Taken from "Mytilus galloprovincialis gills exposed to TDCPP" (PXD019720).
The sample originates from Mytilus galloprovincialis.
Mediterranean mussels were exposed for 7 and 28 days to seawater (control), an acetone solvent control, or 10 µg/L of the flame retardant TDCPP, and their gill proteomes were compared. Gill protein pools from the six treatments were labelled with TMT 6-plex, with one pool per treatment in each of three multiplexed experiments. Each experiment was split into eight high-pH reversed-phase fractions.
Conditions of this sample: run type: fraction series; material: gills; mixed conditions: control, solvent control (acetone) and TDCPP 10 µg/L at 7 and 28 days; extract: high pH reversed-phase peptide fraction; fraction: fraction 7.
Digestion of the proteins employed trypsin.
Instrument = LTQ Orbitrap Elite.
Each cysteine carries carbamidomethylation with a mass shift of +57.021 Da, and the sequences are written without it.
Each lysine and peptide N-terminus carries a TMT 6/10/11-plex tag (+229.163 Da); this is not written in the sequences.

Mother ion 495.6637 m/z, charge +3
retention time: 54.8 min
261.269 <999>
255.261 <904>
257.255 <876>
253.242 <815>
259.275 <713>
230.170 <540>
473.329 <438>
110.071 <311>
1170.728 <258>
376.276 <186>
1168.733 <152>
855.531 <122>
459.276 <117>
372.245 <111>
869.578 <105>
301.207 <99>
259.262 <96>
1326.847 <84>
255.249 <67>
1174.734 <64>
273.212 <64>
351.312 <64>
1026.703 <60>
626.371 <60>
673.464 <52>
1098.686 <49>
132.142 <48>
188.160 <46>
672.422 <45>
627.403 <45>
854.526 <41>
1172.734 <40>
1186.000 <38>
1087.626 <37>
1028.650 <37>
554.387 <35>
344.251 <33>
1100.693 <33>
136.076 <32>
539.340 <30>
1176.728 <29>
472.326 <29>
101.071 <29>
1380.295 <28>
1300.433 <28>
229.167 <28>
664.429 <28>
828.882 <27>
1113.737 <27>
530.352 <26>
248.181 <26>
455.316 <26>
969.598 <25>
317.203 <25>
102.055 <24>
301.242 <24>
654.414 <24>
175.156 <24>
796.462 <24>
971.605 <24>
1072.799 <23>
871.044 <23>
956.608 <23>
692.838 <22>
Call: AASPVKPK [90%]
Mods: only the fixed ones | Formula: C60[13C]12H124N13[15N]3O16 | Theoretical neutral mass: 1483.9695 Da | Bonds covered: 5 of 7 | Measured neutral mass: 1483.969 Da
Peak labels:
230.170	whole tag
273.212	a1
301.207	b1
344.251	a2
372.245	b2
376.276	y1
455.316	y2-H2O
459.276	b3
473.329	y2
1026.703	y5
1113.737	y6